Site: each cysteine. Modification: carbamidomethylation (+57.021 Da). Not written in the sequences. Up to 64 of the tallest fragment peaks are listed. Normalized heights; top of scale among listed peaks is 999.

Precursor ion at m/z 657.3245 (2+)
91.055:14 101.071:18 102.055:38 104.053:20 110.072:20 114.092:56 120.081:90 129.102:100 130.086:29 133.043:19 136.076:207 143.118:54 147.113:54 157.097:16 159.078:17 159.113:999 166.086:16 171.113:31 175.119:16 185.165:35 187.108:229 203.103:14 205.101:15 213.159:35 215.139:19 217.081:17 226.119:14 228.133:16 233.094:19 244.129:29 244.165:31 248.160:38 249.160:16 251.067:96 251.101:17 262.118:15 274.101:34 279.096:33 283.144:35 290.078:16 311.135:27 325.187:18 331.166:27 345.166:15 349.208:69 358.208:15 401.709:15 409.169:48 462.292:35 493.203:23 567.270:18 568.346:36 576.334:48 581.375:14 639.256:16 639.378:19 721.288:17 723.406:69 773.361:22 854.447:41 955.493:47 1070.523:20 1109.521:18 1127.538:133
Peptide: SVGDTMFNLTTK (firm)
Chemical formula: C56H92N14O20S
Calculated mass: 1312.6333 Da
Error: +0.9 ppm
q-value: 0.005
Precursor neutral mass: 1312.634 Da
Interpreted peaks: 147.113 y_1 | 248.160 y_2 | 349.208 y_3 | 462.292 y_4 | 576.334 y_5 | 723.406 y_6 | 854.447 y_7 | 955.493 y_8 | 1070.523 y_9 | 1127.538 y_10 | 187.108 b_2 | 244.129 b_3 | 129.102 y_1-H2O | 130.086 y_1-NH3 | 1109.521 y_10-H2O | 226.119 b_3-H2O | 159.113 a_2 | 157.097 int. VG | 203.103 int. TT | 205.101 int. TM-CO | 215.139 int. LT | 217.081 int. DT | 228.133 int. NL | 233.094 int. TM | 262.118 int. FN | 274.101 int. GDT | 104.053 imm. M | 120.081 imm. F

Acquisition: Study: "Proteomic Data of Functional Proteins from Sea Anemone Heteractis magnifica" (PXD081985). Tissue lysed in urea buffer with protease inhibitors, 10 kDa ultrafiltration, TCEP reduction, iodoacetamide alkylation, acetone precipitation, trypsin digestion, C18 desalting; Easy-nanoLC 1200 with Q Exactive Plus, positive mode, HCD data-dependent acquisition. Digestion enzyme: trypsin. Acquired with HCD fragmentation.